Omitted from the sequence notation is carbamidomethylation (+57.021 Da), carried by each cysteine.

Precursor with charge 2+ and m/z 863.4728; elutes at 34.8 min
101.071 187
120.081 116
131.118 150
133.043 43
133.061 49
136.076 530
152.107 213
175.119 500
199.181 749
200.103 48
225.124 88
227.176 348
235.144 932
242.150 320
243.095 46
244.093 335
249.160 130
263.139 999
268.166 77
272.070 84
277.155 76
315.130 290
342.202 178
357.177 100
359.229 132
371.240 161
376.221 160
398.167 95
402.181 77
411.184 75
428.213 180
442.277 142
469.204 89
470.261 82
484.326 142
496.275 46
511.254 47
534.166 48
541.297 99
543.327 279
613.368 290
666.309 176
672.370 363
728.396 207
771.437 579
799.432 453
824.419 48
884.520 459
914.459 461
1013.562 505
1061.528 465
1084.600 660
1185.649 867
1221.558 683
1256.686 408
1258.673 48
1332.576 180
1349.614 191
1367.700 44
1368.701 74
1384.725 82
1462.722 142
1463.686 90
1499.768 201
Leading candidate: LIDQATAEIVETAK(cr)R
Conf.: 99%
Modifications: crotonylation on K14
Formula: C75H128N20O26
Calculated mass: 1724.9309 Da
Intensity explained: 49%
Observed mass: 1724.931 Da
Peaks accounted for: 101.071: Q immonium | 175.119: y1 | 199.181: a2 | 200.103: int QA | 227.176: b2 | 244.093: int DQ | 268.166: int AK(cr) | 315.130: int DQA | 342.202: b3 | 357.177: int IDQ | 371.240: y2 | 428.213: int IDQA | 442.277: y3 | 470.261: b4 | 541.297: b5 | 543.327: y4 | 672.370: y5 | 771.437: y6 | 824.419: b8-H2O | 884.520: y7 | 1013.562: y8 | 1084.600: y9 | 1185.649: y10 | 1256.686: y11 | 1499.768: y13

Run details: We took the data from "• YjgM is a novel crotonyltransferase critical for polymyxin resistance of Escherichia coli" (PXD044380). Sample organism: Escherichia coli. Sample conditions: material: whole-cell protein; genotype: wild type; extract: crotonyl-lysine peptide enrichment. Proteins were proteolysed with trypsin. Tandem mass spectra were obtained on Q Exactive by means of HCD fragmentation.